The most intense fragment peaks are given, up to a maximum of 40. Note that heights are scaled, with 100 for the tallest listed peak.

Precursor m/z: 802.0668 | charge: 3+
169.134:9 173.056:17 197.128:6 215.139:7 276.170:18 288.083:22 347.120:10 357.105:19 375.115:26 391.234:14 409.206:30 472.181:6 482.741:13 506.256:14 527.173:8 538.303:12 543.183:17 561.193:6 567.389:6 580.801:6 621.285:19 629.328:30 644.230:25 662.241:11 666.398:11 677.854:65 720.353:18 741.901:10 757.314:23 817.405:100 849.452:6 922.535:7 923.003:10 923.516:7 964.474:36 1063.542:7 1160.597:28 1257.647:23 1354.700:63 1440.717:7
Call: [Carbamyl]-EDSWTLFKPPPVFPVDNSSAK - 0.99
Molecular formula: C111H162N26O34 | Mass error: +1.6 ppm | Bond coverage: 15 of 20 | Organism: Homo sapiens | Order taken from the database: L6-F7, N17-K21
Marked peaks: 506.26 -> y5, 621.29 -> y6, 720.35 -> y7, 817.41 -> y8, 409.21 -> y8^2, 964.47 -> y9, 482.74 -> y9^2, 1063.54 -> y10, 1160.60 -> y11, 580.80 -> y11^2, 1257.65 -> y12, 629.33 -> y12^2, 1354.70 -> y13, 677.85 -> y13^2, 741.90 -> y14^2, 173.06 -> b1, 288.08 -> b2, 375.12 -> b3, 561.19 -> b4, 662.24 -> b5, 1440.72 -> b12, 357.11 -> b3-H2O, 543.18 -> b4-H2O, 644.23 -> b5-H2O, 757.31 -> b6-H2O, 347.12 -> a3, 169.13 -> PV-CO internal, 197.13 -> PV internal, 215.14 -> TL internal, 276.17 -> FK internal, 391.23 -> PPPV internal, 538.30 -> PPPVF internal

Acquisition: Sample source (organism): Homo sapiens. The sample: strain: U2OS; treatment: untreated; time: 0 h; extract: His10-SUMO-2 conjugate purification (denaturing). Proteolytic enzyme: trypsin. Fragmentation was carried out by HCD.